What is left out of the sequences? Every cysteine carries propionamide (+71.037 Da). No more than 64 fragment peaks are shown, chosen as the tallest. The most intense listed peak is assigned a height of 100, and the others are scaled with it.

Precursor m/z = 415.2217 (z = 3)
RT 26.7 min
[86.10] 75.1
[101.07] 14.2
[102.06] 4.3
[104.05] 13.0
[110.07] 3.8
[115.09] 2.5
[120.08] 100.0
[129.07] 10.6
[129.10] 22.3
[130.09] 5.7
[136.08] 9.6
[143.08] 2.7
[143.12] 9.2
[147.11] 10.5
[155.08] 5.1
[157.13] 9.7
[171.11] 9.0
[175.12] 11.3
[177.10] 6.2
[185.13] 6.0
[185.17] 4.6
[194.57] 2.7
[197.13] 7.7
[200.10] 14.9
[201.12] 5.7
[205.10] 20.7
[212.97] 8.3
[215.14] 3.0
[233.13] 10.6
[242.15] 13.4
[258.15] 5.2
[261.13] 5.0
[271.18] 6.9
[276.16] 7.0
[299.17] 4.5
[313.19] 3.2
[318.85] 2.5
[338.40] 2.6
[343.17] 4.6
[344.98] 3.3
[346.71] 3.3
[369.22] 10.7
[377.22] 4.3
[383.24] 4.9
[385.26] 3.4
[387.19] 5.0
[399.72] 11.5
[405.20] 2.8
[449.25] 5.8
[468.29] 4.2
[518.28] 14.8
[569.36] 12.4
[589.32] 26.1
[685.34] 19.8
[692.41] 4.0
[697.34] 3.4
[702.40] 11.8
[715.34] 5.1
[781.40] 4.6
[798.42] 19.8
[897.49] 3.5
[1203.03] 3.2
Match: FGAAVLGNHTTR [99%]
Monoisotopic mass: 1242.6469 Da
Share of listed intensity explained: 57%
Cleavages seen: 6 of 11
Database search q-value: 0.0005
From protein: peptidylprolyl isomerase (FKBP15, A0AAA9TG77)
Organism: Bos taurus
Measured neutral mass: 1242.643 Da
Stretches of unproven order: F1-G2, G7-H9
Peak assignments:
[86.10] 75.1 = L/I immonium
[101.07] 14.2 = int(GA-CO)
[102.06] 4.3 = unknown
[104.05] 13.0 = unknown
[110.07] 3.8 = H immonium
[115.09] 2.5 = int(AA-CO)
[120.08] 100.0 = F immonium
[129.07] 10.6 = int(GA)
[129.10] 22.3 = unknown
[130.09] 5.7 = unknown
[136.08] 9.6 = unknown
[143.08] 2.7 = int(AA)
[143.12] 9.2 = int(AV-CO)
[147.11] 10.5 = unknown
[155.08] 5.1 = unknown
[157.13] 9.7 = unknown
[171.11] 9.0 = int(AV)
[175.12] 11.3 = y1
[177.10] 6.2 = a2
[185.13] 6.0 = unknown
[185.17] 4.6 = unknown
[194.57] 2.7 = unknown
[197.13] 7.7 = unknown
[200.10] 14.9 = int(GAA)
[201.12] 5.7 = unknown
[205.10] 20.7 = b2
[212.97] 8.3 = unknown
[215.14] 3.0 = unknown
[233.13] 10.6 = unknown
[242.15] 13.4 = int(AAV)
[258.15] 5.2 = unknown
[261.13] 5.0 = unknown
[271.18] 6.9 = unknown
[276.16] 7.0 = unknown
[299.17] 4.5 = int(GAAV)
[313.19] 3.2 = unknown
[318.85] 2.5 = unknown
[338.40] 2.6 = unknown
[343.17] 4.6 = y6++
[344.98] 3.3 = unknown
[346.71] 3.3 = unknown
[369.22] 10.7 = unknown
[377.22] 4.3 = y3
[383.24] 4.9 = unknown
[385.26] 3.4 = unknown
[387.19] 5.0 = unknown
[399.72] 11.5 = y7++
[405.20] 2.8 = unknown
[449.25] 5.8 = y8++
[468.29] 4.2 = unknown
[518.28] 14.8 = unknown
[569.36] 12.4 = unknown
[589.32] 26.1 = unknown
[685.34] 19.8 = y6
[692.41] 4.0 = unknown
[697.34] 3.4 = unknown
[702.40] 11.8 = unknown
[715.34] 5.1 = unknown
[781.40] 4.6 = y7-NH3
[798.42] 19.8 = y7
[897.49] 3.5 = y8
[1203.03] 3.2 = unknown

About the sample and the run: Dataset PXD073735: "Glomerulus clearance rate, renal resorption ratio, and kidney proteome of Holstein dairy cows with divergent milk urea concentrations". The sample under study is from Bos taurus. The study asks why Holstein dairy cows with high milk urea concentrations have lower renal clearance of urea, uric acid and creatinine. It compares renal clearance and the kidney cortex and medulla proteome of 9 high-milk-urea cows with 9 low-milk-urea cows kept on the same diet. Recorded for this sample: strain: German Holstein; material: kidney cortex and medulla; medium: total mixed ration, 15% crude protein. Proteolytic enzyme: trypsin. Spectrometer: Q Exactive HF.